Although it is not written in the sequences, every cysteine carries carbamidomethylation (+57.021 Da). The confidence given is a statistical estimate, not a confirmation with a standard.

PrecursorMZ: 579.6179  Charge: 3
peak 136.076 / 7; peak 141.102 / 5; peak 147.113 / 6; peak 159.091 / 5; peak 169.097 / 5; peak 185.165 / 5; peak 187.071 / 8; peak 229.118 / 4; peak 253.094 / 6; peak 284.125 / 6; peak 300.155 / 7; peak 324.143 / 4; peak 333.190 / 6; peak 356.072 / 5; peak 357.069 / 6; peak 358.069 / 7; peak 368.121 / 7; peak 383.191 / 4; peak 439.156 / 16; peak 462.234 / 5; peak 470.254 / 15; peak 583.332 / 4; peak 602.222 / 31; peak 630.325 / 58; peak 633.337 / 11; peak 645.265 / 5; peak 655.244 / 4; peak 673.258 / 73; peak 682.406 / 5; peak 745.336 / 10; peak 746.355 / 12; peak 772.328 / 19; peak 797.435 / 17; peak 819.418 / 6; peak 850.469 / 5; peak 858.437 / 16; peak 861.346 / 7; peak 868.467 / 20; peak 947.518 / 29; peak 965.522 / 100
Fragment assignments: y1 (147.113), y2 (333.190), y3 (470.254), y4 (583.332), y5 (682.406), y6 (797.435), y7 (868.467), y8 (965.522), b2 (253.094), b3 (368.121), b4 (439.156), b5 (602.222), b6 (673.258), b7 (772.328), y7-H2O (850.469), y8-H2O (947.518), b6-H2O (655.244), a6 (645.265), int(PA-CO) (141.102), int(PA) (169.097), int(DA) (187.071), int(PAD) (284.125), int(HW) (324.143), int(VPAD) (383.191), int(PADVIH) (633.337), immonium Y (136.076), immonium W (159.091)
Matches:
1) DHDAYAVPADVIHWK [very strong, 99%]
PTMs: none | Monoisotopic mass: 1735.8318 Da | Explained intensity: 74% | Source protein: Uncharacterized protein LOC113502889 isoform X2 (LOC113502889, A0A7E5WI44) | Taxon: Trichoplusia ni | Observed mass: 1735.832 Da

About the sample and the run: The study covers Spodoptera frugiperda and Trichoplusia ni. Sample details: strain: High Five; material: cells; extract: tryptic peptides, high pH reversed-phase prefractionated; method: MaxQuant Andromeda peak list, HCD FTMS. Digest: trypsin. Where isotope peaks gave a fragment's charge, it was converted to its singly charged m/z.